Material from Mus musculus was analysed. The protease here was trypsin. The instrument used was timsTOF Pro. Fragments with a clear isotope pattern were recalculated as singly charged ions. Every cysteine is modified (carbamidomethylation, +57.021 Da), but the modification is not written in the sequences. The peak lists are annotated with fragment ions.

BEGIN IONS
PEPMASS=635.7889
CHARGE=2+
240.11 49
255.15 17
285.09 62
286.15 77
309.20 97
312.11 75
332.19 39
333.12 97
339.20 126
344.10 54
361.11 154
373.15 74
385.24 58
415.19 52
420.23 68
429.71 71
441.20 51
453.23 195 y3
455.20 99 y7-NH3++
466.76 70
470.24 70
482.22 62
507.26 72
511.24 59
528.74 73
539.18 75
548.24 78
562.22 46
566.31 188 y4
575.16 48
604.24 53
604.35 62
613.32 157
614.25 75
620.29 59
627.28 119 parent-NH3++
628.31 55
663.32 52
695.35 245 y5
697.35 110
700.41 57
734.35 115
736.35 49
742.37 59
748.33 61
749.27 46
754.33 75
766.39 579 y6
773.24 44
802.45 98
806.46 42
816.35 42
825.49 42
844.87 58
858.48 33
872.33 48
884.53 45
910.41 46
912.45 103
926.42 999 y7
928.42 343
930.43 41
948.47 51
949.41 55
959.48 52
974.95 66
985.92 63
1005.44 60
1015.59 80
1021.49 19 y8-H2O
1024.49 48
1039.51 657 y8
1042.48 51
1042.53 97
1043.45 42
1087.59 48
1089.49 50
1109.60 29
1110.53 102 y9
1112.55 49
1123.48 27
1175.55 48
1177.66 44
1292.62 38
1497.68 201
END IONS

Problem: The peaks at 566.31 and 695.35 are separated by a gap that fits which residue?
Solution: A residue mass of 129.04, that of glutamate (E), matches the observed gap of 129.04.

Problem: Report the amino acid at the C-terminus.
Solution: That is arginine (R).

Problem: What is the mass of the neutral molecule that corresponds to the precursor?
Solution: First m/z − 1.00728, then × 2: 1269.563 Da.

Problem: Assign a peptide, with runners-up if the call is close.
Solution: CALCAEIFMR, confident

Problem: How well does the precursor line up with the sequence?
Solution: The expected m/z is 635.7907, making the error -2.8 ppm.

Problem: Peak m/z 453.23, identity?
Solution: m/z 453.23 is y3: the last 3 residues (FMR), charge 1+.

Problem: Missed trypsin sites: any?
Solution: No site was missed.

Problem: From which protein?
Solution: Serine peptidase inhibitor, Kazal type 5 (Spink5, Q148R4), residues 260 to 269.